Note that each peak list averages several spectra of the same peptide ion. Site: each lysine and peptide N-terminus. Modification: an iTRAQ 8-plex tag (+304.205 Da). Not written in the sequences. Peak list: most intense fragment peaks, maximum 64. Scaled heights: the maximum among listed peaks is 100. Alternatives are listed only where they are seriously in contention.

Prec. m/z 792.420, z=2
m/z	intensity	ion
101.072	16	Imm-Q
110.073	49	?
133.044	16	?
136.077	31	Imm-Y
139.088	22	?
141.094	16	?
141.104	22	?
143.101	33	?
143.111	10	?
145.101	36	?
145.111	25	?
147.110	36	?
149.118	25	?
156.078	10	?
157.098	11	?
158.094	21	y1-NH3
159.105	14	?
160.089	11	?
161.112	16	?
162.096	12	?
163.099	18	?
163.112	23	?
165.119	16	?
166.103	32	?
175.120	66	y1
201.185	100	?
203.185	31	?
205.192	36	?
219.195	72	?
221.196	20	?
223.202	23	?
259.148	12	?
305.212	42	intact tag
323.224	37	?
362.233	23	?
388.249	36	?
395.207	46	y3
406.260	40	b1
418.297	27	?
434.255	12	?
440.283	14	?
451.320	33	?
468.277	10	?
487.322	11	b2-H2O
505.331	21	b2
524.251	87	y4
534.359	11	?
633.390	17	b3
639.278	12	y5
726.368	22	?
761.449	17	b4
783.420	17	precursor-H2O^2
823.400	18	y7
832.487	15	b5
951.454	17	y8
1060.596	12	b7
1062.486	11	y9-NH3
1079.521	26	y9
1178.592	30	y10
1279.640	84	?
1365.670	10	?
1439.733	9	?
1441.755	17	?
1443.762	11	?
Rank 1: TVQQAIDEGYR
Reliability: very strong
Elemental formula: C61[13C]7H110N19[15N]O23 | Backbone bonds with an ion: 9 of 10

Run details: Sample: Escherichia coli. Ion dissociation was performed by HCD.